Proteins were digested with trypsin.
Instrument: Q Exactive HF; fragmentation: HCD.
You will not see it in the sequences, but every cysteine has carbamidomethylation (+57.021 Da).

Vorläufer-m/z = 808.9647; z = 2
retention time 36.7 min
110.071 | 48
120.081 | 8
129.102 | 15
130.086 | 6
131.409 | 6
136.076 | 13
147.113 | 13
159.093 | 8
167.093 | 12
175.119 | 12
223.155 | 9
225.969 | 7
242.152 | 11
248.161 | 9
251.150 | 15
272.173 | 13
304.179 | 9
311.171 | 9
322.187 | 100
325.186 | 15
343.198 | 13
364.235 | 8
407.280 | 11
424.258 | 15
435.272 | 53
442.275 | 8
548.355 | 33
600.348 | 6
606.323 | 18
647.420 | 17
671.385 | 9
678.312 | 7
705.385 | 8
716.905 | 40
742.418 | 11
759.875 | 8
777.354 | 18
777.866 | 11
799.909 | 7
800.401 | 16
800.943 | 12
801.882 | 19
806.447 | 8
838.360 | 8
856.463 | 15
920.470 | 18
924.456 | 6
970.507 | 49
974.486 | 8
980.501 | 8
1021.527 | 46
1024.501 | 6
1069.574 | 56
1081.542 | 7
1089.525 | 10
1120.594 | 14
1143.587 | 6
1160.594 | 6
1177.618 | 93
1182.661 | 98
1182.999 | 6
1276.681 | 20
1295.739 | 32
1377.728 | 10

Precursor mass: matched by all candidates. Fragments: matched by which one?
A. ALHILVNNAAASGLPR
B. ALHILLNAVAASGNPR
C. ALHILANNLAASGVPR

The answer is ALHILVNNAAASGLPR, option A.

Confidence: 99%
Matched peaks:
| m/z | ion |
|---|---|
| 322.187 | b3+ |
| 1182.661 | y12+ |
| 1069.574 | y11+ |
| 435.272 | b4+ |
| 970.507 | y10+ |
| 110.071 | imm. H |
| 716.905 | y14++ |
| 548.355 | b5+ |
| 1295.739 | y13+ |
| 647.420 | b6+ |
| 856.463 | y9+ |
| 251.150 | internal LH |
| 272.173 | y2+ |
| 175.119 | y1+ |
| 407.280 | a4+ |
| 742.418 | y8+ |
| 671.385 | y7+ |
| 223.155 | internal LH-CO |
| 304.179 | b3-H2O+ |
| 364.235 | internal LHI |
| 442.275 | y4+ |
| 600.348 | y6+ |
Apparently also in the isolation window: GALTVGVTNTVGSSISR [z=2] - b3+ 242.152, b4+ 343.198, y6+ 606.323, y7+ 705.385, y10+ 1021.527, y11+ 1120.594, y12+ 1177.618, y13+ 1276.681, y14+ 1377.728